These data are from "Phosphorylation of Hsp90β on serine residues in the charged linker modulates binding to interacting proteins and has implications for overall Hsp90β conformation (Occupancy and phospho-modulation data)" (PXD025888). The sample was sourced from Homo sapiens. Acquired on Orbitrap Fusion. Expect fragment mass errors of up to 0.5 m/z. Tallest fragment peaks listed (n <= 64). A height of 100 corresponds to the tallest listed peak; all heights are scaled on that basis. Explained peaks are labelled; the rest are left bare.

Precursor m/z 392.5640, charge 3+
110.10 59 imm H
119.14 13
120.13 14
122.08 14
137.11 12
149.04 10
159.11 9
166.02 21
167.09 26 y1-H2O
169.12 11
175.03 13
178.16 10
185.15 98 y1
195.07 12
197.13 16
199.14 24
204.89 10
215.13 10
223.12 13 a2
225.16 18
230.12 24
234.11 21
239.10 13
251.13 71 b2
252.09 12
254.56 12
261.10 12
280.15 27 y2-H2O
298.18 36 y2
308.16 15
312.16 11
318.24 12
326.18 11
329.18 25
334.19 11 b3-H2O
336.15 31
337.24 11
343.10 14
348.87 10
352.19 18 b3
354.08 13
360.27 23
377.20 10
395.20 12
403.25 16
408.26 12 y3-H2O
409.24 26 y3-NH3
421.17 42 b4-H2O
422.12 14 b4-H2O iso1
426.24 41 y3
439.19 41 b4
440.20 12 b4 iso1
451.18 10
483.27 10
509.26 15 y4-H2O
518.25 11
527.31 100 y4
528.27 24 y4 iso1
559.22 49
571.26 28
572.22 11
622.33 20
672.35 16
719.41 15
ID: LHTSPLTQIR(+10) (0.99)
Mods: a heavy SILAC label on R10
Chemical formula: C45[13C]6H88N12[15N]4O15
Calculated mass: 1174.6698 Da
Explained intensity: 50%
Bond coverage: 7 of 9
Source protein: Peptidylprolyl isomerase domain and WD repeat-containing protein 1 (PPWD1, Q96BP3)
Residues: 221-230
Organism: Homo sapiens